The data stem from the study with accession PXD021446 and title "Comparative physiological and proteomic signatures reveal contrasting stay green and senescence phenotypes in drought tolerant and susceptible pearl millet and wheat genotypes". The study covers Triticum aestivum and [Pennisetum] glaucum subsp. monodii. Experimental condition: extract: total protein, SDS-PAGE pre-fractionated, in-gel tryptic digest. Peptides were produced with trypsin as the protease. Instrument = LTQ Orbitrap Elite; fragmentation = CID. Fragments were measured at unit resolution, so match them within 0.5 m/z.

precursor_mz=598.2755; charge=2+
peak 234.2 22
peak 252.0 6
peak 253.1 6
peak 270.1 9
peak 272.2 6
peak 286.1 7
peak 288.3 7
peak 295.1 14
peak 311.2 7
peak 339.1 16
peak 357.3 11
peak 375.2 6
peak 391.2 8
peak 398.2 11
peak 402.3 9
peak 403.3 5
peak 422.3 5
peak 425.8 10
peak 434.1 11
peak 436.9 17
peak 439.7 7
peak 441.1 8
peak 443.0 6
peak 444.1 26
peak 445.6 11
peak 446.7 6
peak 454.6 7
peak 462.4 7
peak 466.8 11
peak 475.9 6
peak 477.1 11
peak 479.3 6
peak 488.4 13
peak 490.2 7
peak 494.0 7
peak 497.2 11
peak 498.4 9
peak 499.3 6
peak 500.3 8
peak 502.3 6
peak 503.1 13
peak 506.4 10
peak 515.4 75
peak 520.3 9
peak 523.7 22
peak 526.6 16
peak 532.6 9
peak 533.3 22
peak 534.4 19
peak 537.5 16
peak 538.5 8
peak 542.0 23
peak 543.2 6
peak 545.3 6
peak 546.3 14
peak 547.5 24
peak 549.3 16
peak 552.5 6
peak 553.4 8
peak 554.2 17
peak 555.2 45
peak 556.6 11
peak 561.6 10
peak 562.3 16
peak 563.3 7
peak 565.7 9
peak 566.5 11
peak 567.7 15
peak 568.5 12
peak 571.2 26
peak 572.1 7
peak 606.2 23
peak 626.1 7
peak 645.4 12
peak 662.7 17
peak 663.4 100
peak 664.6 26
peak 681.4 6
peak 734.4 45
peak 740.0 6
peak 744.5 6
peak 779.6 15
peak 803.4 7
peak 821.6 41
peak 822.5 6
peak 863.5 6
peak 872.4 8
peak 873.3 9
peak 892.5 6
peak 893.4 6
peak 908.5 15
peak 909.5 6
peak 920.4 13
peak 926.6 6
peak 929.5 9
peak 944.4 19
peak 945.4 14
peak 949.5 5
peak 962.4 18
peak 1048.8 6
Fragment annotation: y2 (234.2) | b3-H2O (270.1) | b3 (288.3) | b4-H2O (357.3) | b4 (375.2) | y4 or a5 (434.1) | b6 (533.3) | y12²⁺ (542.0) | y5 (549.3) | a7 (562.3) | y6 (606.2) | y7-H2O (645.4) | y7 (663.4) | y7 isotope (664.6) | y8 (734.4) | y9-H2O (803.4) | y9 (821.6) | y9 isotope (822.5) | b10 (863.5) | y10 (908.5) | y10 isotope (909.5) | b11-H2O (944.4) | b11-H2O isotope (945.4) | b11 (962.4)
First choice: [Acetyl]-ASSSSAGGDTVSK, 99%
PTMs: acetylation on the N-terminus; Elemental formula: C46H78N14O23; Mass error: +0.0 ppm; Bonds covered: 9 of 12; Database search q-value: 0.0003; Order not shown by the fragments: D9-T10, S12-K13